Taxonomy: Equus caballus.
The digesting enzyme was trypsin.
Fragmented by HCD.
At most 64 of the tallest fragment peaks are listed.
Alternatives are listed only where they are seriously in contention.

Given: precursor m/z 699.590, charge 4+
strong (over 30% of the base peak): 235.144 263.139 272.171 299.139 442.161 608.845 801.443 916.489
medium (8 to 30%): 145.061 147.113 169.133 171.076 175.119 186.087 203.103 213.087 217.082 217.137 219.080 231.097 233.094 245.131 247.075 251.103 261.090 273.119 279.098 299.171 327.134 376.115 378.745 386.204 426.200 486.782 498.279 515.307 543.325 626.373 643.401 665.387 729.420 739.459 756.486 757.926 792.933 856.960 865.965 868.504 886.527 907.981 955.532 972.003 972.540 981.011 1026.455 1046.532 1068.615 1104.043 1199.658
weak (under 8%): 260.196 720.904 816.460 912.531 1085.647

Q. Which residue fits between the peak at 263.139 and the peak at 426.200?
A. Delta = 163.061; match: tyrosine (Y) (residue mass 163.063).

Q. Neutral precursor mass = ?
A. 2794.331 Da. Working: subtract the proton mass 1.00728 from the m/z, then multiply by 4.

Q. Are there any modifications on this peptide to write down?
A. Nope.

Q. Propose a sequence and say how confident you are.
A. VYYYDMETESGQLMLSELKSRPR
Probability: 99%
Alternatives: none

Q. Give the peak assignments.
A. 145.061 [int. SG], 175.119 [y1], 186.087 [int. GQ], 203.103 [int. ET-CO], 213.087 [int. ET-H2O], 217.082 [int. ES], 219.080 [int. DM-CO], 231.097 [int. ET], 233.094 [int. ME-CO], 235.144 [a2], 245.131 [b2-H2O], 247.075 [int. DM], 251.103 [int. YD-CO], 261.090 [int. ME], 263.139 [b2], 272.171 [y2], 273.119 [int. SGQ], 279.098 [int. YD], 299.139 [int. YY-CO], 299.171 [int. GQL], 327.134 [int. YY], 376.115 [int. DME], 378.745 [y6++], 386.204 [int. SGQL], 426.200 [b3], 442.161 [int. YYD], 486.782 [y8++], 498.279 [y4-NH3], 515.307 [y4], 543.325 [y9++], 608.845 [y10++], 626.373 [y5-NH3], 643.401 [y5], 665.387 [y11++], 720.904 [y12-NH3++], 729.420 [y12++], 739.459 [y6-NH3], 756.486 [y6], 757.926 [y13++], 792.933 [y14-NH3++], 801.443 [y14++], 856.960 [y15-H2O++], 865.965 [y15++], 868.504 [y7-NH3], 907.981 [y16-NH3++], 916.489 [y16++], 955.532 [y8-NH3], 972.003 [y17-H2O++], 981.011 [y17++], 1046.532 [y18++], 1068.615 [y9-NH3], 1085.647 [y9], 1104.043 [y19++], 1199.658 [y10-NH3]

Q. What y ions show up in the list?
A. y1, y2, y4, y5, y6, y8, y9, y10, y11, y12, y13, y14, y15, y16, y17, y18 and y19.

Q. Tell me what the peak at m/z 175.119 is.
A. m/z 175.119: y1, the last residue (R), charge 1+.